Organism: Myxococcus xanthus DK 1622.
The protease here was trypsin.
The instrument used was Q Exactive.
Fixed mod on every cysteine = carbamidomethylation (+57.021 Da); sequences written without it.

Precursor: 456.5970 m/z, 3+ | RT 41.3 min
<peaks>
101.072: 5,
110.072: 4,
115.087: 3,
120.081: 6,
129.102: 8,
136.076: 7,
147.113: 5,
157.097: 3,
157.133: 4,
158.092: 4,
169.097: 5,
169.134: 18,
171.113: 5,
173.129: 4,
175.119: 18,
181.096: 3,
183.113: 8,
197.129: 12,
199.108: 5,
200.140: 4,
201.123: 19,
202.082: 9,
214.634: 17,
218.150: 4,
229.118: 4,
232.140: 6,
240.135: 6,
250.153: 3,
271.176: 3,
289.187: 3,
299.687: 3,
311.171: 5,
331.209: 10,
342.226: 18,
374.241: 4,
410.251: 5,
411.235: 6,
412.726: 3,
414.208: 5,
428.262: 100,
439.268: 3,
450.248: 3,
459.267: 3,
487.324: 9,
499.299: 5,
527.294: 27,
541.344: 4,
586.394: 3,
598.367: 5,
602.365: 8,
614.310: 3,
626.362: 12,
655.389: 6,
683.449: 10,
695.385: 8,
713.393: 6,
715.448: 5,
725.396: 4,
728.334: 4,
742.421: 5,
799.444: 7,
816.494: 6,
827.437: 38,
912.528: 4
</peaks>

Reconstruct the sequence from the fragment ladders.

For precursor m/z 456.5970 and charge 3+: neutral mass 1366.769 Da.

y series, read from the C-terminus, starting from water plus a proton (19.018):
y1 175.119: +156.101 = R
y2 232.140: +57.021 = G
y3 331.209: +99.069 = V
y4 428.262: +97.053 = P
y5 541.344: +113.082 = L/I
y6 655.389: +114.045 = N
y7 742.421: +87.032 = S
Beyond the last y ion, up to the whole peptide (MH+): 625.36 = an unassigned stretch

b ladder, starting at 1.007 for a proton, read from the N-terminus:
b 414.208: +413.201 = an unassigned stretch
b 527.294: +113.086 = L/I
b 626.362: +99.068 = V
b 713.393: +87.031 = S
b 827.437: +114.044 = N

What the steps support is [413.201]LVSNLPVGR; they leave the rest open. Each L may be isoleucine.

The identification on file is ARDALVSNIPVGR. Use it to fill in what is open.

The gap of 413.201 is ARDA, calculated 413.202.
Calculated mass 1366.768 Da; observed 1366.769 Da.

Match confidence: very high, 99%
Interpreted peaks:
* 175.119 = y1
* 232.140 = y2
* 331.209 = y3
* 428.262 = y4
* 214.634 = y4++
* 541.344 = y5
* 271.176 = y5++
* 655.389 = y6
* 742.421 = y7
* 414.208 = b4
* 527.294 = b5
* 626.362 = b6
* 713.393 = b7
* 827.437 = b8
* 158.092 = y1-NH3
* 410.251 = y4-H2O
* 411.235 = y4-NH3
* 725.396 = y7-NH3
* 695.385 = b7-H2O
* 499.299 = a5
* 598.367 = a6
* 799.444 = a8
* 129.102 = int(VG-CO)
* 157.097 = int(VG)
* 169.134 = int(PV-CO)
* 197.129 = int(PV)
* 202.082 = int(SN)